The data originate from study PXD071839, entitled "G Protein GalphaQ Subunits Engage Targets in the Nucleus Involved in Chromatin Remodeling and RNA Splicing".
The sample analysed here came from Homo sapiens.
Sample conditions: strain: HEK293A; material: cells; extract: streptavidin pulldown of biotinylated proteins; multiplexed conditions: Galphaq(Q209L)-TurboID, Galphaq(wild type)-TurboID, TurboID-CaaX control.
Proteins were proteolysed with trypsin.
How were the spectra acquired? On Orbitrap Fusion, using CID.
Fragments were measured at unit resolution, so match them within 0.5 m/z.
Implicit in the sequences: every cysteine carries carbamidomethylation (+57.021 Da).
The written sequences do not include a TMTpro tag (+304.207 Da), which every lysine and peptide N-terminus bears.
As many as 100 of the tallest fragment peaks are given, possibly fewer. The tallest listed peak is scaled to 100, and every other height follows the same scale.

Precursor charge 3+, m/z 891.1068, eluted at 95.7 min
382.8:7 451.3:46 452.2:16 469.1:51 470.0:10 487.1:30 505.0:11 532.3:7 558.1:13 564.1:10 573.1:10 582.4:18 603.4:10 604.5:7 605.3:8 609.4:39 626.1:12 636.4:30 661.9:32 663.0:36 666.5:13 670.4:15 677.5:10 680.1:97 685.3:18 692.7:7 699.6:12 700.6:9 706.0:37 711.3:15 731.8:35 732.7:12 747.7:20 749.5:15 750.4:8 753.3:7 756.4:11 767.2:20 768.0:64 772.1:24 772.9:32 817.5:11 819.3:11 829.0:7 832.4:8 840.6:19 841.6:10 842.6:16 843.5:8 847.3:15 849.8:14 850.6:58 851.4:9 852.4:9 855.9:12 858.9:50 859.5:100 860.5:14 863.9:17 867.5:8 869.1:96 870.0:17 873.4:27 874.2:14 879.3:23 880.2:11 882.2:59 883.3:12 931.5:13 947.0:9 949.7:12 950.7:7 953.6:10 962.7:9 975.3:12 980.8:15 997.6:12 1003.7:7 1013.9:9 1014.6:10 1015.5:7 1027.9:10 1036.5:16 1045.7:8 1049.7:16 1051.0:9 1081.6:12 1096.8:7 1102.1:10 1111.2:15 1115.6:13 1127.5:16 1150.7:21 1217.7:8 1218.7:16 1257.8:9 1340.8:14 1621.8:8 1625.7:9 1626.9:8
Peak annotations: y1 +K at 451.3, y2 +M at 582.4, y3 +E at 711.3, y4 +E at 840.6, y6 +M[+15.9949]Q at 1115.6, y8^2 +SE at 666.5, b4 at 677.5, b5^2 +S at 382.8, b8 +STE at 1081.6, b11 +STA at 1340.8, b16^2 at 980.8, b18^2 +EM at 1111.2, y9-H2O^2 at 692.7, b11-H2O^2 at 661.9, b17-H2O^2 at 1036.5, b18-H2O^2 at 1102.1, b17^2 or y16-H2O^2 at 1045.7, y1+i at 452.2, y4+i at 841.6
Peptide matches:
1. SATLSSTESTASEM[+15.9949]QEEMK (prob. 90%)
Mods: oxidation on M14
Formula: C96[13C]14H185N23[15N]4O44S2
Explained intensity: 16%
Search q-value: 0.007
Protein: A-kinase anchor protein 12 (AKAP12, Q02952)
Location: 640-658
Neutral mass: 2670.299 Da